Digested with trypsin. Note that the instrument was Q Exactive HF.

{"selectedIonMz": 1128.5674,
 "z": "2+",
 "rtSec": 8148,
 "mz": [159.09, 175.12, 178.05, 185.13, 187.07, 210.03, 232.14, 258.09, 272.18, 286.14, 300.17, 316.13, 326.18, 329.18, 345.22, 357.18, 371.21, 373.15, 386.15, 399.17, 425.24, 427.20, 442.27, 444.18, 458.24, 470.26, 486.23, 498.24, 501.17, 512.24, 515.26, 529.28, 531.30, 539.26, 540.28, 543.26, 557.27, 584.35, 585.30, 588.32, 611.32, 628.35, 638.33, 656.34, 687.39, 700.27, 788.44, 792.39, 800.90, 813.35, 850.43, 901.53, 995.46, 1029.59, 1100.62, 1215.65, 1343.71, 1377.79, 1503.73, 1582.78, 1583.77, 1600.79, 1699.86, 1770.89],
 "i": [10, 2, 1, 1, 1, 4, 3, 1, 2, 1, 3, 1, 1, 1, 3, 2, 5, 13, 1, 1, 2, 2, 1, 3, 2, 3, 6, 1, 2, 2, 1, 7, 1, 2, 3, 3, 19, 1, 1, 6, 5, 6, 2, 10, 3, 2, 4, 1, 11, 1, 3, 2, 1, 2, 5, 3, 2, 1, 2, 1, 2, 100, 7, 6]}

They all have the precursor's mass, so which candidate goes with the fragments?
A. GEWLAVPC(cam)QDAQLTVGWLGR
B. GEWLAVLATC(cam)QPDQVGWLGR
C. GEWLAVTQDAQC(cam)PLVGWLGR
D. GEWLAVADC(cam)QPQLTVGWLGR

A, that is, GEWLAVPC(cam)QDAQLTVGWLGR.

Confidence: near certain, 99%
Fragment matches: 159.09 [Imm-W] | 175.12 [y1] | 185.13 [internal-LA] | 187.07 [b2] | 232.14 [y2] | 272.18 [internal-WL-28] | 300.17 [internal-WL] | 316.13 [internal-EW] | 345.22 [y3] | 371.21 [internal-WLA] | 373.15 [b3] | 386.15 [internal-PC(cam)Q] | 458.24 [a4] | 486.23 [b4] | 501.17 [internal-PC(cam)QD] | 529.28 [a5] | 531.30 [y4] | 539.26 [b5-18] | 557.27 [b5] | 588.32 [y5] | 628.35 [a6] | 638.33 [b6-18] | 656.34 [b6] | 687.39 [y6] | 700.27 [internal-PC(cam)QDAQ] | 788.44 [y7] | 792.39 [y14-17(2+)] | 800.90 [y14(2+)] | 850.43 [y15(2+)] | 901.53 [y8] | 1100.62 [y10] | 1215.65 [y11] | 1343.71 [y12] | 1503.73 [y13] | 1582.78 [y14-18] | 1583.77 [y14-17] | 1600.79 [y14] | 1699.86 [y15] | 1770.89 [y16]